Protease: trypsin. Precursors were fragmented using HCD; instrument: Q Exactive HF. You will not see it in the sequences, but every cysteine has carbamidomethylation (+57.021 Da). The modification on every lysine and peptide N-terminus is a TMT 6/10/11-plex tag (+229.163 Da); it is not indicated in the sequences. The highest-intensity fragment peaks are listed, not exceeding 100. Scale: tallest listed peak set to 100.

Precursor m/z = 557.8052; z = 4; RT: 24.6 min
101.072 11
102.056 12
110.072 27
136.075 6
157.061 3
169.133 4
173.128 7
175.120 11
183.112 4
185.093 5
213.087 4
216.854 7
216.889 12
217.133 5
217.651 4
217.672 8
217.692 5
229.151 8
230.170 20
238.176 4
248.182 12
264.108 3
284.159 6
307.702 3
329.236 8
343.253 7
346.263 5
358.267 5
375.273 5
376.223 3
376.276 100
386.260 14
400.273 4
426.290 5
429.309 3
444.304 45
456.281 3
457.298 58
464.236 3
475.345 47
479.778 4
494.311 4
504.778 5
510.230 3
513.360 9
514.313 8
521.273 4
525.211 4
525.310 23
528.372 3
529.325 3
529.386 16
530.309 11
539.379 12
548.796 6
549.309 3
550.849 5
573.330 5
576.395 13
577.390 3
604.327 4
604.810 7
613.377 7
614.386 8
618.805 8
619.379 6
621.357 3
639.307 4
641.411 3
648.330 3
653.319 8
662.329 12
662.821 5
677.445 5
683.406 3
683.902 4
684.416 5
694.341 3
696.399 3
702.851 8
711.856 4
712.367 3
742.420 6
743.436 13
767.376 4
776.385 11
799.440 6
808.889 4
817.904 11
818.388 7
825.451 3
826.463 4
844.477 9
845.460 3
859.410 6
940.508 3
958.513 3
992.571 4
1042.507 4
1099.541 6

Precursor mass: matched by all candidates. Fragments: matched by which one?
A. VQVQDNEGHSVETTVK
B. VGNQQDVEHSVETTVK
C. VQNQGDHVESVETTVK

A, that is, VQVQDNEGHSVETTVK. A count of matched b and y ions gives 15 for A, 13 for B and 12 for C.

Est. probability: 0.99
Fragment assignments:
101.072	imm Q
102.056	imm E
110.072	imm H
230.170	intact tag
238.176	y2(2+)
329.236	b1
358.267	y1-H2O
376.276	y1
429.309	a2
457.298	b2
475.345	y2
528.372	a3
576.395	y3
618.805	b9(2+)
653.319	b10-H2O(2+)
662.329	b10(2+)
677.445	y4
684.416	b4
702.851	b11-H2O(2+)
711.856	b11(2+)
767.376	b12-H2O(2+)
776.385	b12(2+)
799.440	b5
817.904	b13-H2O(2+)
818.388	b13-NH3(2+)
992.571	y7
1099.541	b8